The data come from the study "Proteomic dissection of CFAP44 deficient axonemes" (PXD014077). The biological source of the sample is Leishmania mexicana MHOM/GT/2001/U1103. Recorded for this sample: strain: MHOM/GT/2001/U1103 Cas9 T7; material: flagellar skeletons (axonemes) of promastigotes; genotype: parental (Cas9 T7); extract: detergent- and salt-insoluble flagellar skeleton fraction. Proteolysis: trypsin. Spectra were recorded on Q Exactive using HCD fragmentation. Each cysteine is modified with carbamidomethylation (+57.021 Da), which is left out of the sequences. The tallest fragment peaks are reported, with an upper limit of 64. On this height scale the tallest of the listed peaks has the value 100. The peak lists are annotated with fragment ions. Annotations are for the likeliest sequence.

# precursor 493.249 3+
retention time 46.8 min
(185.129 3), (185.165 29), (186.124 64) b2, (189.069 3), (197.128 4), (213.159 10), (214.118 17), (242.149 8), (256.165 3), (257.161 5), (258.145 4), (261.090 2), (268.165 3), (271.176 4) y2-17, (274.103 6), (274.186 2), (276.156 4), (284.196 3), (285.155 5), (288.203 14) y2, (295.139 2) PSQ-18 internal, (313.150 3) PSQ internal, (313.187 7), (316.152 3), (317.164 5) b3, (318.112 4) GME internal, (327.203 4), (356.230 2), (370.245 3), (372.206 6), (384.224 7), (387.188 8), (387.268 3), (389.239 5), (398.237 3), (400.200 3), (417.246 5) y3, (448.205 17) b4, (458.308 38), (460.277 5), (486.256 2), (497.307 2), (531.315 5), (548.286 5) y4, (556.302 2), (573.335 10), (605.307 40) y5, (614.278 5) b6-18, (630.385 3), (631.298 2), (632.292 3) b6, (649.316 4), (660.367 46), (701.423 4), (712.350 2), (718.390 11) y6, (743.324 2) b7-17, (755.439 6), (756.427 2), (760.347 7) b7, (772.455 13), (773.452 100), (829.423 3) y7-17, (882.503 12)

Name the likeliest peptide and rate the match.
KGMMPSQIGMELR (confidence 0.98)
Likely co-fragmented peptide: NVLSDALVR, charge 2, m/z 493.79; its peaks: b2 214.118, y2 274.186, b3 327.203, y3 387.268, y4 458.308, y5 573.335, y6 660.367, y7 773.452